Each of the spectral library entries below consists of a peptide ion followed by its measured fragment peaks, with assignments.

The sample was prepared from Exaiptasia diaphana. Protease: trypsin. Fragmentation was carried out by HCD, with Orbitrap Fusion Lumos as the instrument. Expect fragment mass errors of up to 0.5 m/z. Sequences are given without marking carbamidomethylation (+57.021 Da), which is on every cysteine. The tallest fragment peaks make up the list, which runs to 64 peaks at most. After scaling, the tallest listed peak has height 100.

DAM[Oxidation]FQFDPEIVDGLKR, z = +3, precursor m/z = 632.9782
120.01	29	Imm-F
129.05	11	?
130.03	28	?
158.00	27	y1-NH3
158.96	15	?
175.06	16	y1
177.07	17	?
185.14	15	?
187.04	17	b2
227.08	17	?
245.03	26	?
256.08	10	?
267.04	11	?
270.02	13	?
276.08	18	?
287.00	15	?
288.07	11	?
294.97	10	?
327.23	12	?
334.05	36	b3
355.12	12	?
402.09	33	?
471.38	10	?
473.17	28	y4
501.16	13	?
504.13	10	?
511.14	23	?
513.95	100	y9 2+
538.16	10	?
550.20	11	?
571.17	18	?
572.15	15	?
588.28	35	y5
589.29	11	y5 isotope
598.04	12	?
611.94	13	?
623.50	11	?
625.09	15	?
644.40	13	?
645.26	17	y11 2+
655.11	22	?
656.22	13	?
662.80	13	?
687.32	39	y6
688.44	17	y6 isotope
689.21	10	?
698.20	14	?
699.93	51	y12-H2O 2+
700.91	16	?
709.54	13	?
747.32	10	?
765.05	17	?
769.24	15	?
773.69	12	?
782.40	22	y13 2+ or y7-H2O
800.40	20	y7
801.55	11	y7 isotope
884.20	11	?
929.35	13	y8
947.29	11	?
1026.45	55	y9
1027.43	27	y9 isotope
1141.45	15	y10
1288.67	11	y11
Match probability: 0.99

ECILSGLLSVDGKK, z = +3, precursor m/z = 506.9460
120.08	28	?
129.06	57	y1-H2O
130.04	24	?
136.06	32	?
147.08	54	y1
158.99	28	?
173.10	17	?
175.07	18	?
183.12	21	?
187.02	17	?
199.16	50	?
201.10	35	?
215.10	33	?
227.10	29	?
235.09	20	?
243.13	23	?
244.05	29	?
258.08	26	y2-NH3
271.98	41	b2-H2O
290.04	20	b2
294.14	16	?
332.15	18	y3
343.17	20	?
357.11	18	?
371.18	17	?
373.85	25	y7 2+
385.12	29	?
402.11	14	?
430.37	15	y8 2+
446.19	15	?
447.14	27	y4
456.09	21	?
459.35	17	?
488.21	21	?
489.27	36	?
498.17	18	b4-H2O
498.96	17	?
502.40	60	y10 2+
529.26	16	?
530.27	16	?
546.22	23	y5
549.43	17	?
558.86	57	y11 2+
559.79	16	?
572.23	29	?
612.92	25	?
615.34	17	y12 2+ or y6-H2O
616.21	14	?
633.26	100	y6
634.26	32	y6 isotope
642.29	21	?
643.34	24	?
656.27	15	?
659.28	67	?
660.19	18	?
746.34	53	y7
747.32	26	y7 isotope
752.32	15	?
772.35	41	?
813.36	17	?
916.40	26	y9
917.38	16	y9 isotope
1003.44	44	y10
1004.46	23	y10 isotope
Match probability: 0.99

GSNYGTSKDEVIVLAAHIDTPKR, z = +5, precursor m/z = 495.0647
120.10	41	?
129.09	51	?
130.10	27	?
136.03	37	Imm-Y
143.12	65	?
147.13	32	?
173.09	41	?
175.13	26	y1
185.11	33	?
199.08	26	?
200.13	68	?
201.10	52	?
213.14	19	?
217.11	20	?
227.08	19	?
228.15	26	?
245.08	20	?
290.08	37	?
318.14	24	?
413.75	100	?
417.07	21	?
433.72	59	?
435.01	22	?
446.16	22	?
448.36	21	?
457.40	27	?
467.20	21	?
469.24	35	?
470.22	20	?
472.33	20	?
473.30	26	?
477.21	31	?
478.19	34	?
485.51	21	?
486.37	41	?
487.22	26	?
488.21	19	?
501.28	28	y4
504.57	47	?
505.35	37	?
545.24	21	?
561.21	67	?
561.90	55	?
571.42	43	?
574.19	70	?
611.04	78	y11 2+
616.25	29	y5
617.27	25	?
619.63	45	?
620.36	57	?
648.31	38	?
667.55	30	y12 2+
673.31	48	?
684.36	29	y19 3+
688.38	39	?
689.35	21	?
692.27	45	?
717.26	20	y13 2+
729.34	31	y6
730.27	21	?
761.34	67	?
762.32	40	?
791.34	48	?
820.33	33	?
Match probability: 0.99

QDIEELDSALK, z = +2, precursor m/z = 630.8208
117.09	19	?
120.10	25	?
129.06	79	y1-H2O
130.06	33	?
136.05	48	?
143.11	25	?
145.01	19	?
147.08	39	y1
159.03	37	?
173.07	21	?
175.11	32	?
185.07	24	?
187.08	31	?
199.09	68	?
200.10	24	?
201.10	42	?
215.09	22	?
216.14	22	?
218.12	40	?
226.08	21	b2-H2O
227.05	100	b2-NH3
230.15	19	?
244.11	30	b2
258.04	38	?
260.12	19	y2
312.11	20	?
340.10	34	b3-NH3
387.13	19	?
404.64	28	?
466.29	18	?
521.93	26	?
533.24	20	y5
546.26	19	?
564.20	24	?
565.29	23	?
612.32	21	?
613.25	26	?
616.17	20	?
621.55	49	precursor-H2O 2+
622.25	44	?
646.29	25	y6
674.26	26	?
680.24	46	?
681.26	28	?
774.59	21	?
775.35	47	y7
776.23	38	?
802.31	22	?
808.26	19	?
809.31	22	?
819.30	19	?
881.55	22	?
904.34	35	y8
905.35	23	y8 isotope
920.34	49	?
921.33	36	?
926.33	22	?
976.36	33	?
1017.46	20	y9
1033.39	60	?
1034.41	41	?
1089.36	20	?
1162.42	27	?
1163.49	20	?
Match probability: 0.99